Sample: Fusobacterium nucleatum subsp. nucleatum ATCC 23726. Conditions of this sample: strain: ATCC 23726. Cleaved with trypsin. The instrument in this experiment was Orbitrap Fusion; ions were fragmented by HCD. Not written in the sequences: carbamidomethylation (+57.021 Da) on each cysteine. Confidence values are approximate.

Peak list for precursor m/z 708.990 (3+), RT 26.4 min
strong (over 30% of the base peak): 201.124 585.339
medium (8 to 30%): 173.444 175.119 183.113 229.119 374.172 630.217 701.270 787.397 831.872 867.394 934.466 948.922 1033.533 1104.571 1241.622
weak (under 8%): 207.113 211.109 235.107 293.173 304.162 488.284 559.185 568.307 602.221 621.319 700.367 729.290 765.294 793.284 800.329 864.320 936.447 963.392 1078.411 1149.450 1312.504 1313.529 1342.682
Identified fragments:
175.119	y(1)
304.162	y(2)
488.284	y(4)
585.339	y(5)
293.173	y(5)++
700.367	y(6)
787.397	y(7)
934.466	y(8)
1033.533	y(9)
1104.571	y(10)
1241.622	y(11)
621.319	y(11)++
1342.682	y(12)
831.872	y(14)++
867.394	y(15)++
948.922	y(16)++
229.119	b(2)
568.307	y(5)-NH3
211.109	b(2)-H2O
374.172	b(3)-H2O
201.124	a(2)
207.113	internal YA-CO
235.107	internal YA
Possible sequences:
1) EVYACCTHAVFSDPAIER 99%
PTMs: only the fixed ones
Formula: C91H137N25O30S2
Theoretical neutral mass: 2123.9405 Da
Explained intensity: 77%
Bond coverage: 14 of 17
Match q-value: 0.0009
Protein: Ribose-phosphate pyrophosphokinase (prs, Q8RHM2)
Position in protein: 246-263
Species: Fusobacterium nucleatum
Observed mass: 2123.948 Da
Order not fixed by the main ion series: E1-V2, A15-I16